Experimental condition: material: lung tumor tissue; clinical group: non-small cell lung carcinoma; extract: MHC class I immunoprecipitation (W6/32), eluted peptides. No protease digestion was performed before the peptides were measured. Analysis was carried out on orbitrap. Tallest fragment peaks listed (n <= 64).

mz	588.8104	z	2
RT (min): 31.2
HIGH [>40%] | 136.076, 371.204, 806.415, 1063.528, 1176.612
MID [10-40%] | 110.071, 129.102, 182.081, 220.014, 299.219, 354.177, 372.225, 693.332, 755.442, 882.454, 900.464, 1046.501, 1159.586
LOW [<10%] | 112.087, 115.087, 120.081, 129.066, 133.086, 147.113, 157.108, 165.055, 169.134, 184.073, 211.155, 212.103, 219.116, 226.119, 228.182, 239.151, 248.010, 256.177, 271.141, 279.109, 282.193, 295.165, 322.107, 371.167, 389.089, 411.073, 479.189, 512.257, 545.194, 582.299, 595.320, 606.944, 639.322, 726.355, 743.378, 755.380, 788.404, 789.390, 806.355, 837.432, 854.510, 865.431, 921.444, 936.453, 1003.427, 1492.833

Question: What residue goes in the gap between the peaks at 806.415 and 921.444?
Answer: The spacing of 115.029 matches aspartate (D), whose residue mass is 115.027.

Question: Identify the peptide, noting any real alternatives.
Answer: RVDPNGSRYL
Certainty: 0.99
Other contenders: nothing close

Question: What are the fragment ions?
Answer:
295.165 y2
595.320 y5
806.415 y7
921.444 y8
256.177 b2
371.204 b3
582.299 b5
639.322 b6
726.355 b7
882.454 b8
788.404 y7-H2O
789.390 y7-NH3
239.151 b2-NH3
354.177 b3-NH3
865.431 b8-NH3
228.182 a2
1176.612 precursor
512.257 PNGSR internal
112.087 imm. R-NH3
136.076 imm. Y

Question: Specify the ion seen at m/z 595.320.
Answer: m/z 595.320 represents y5, namely the last 5 residues (GSRYL), charge 1+.

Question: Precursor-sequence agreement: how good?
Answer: The theoretical value, m/z 588.8096, yields a relative error of +1.3 ppm.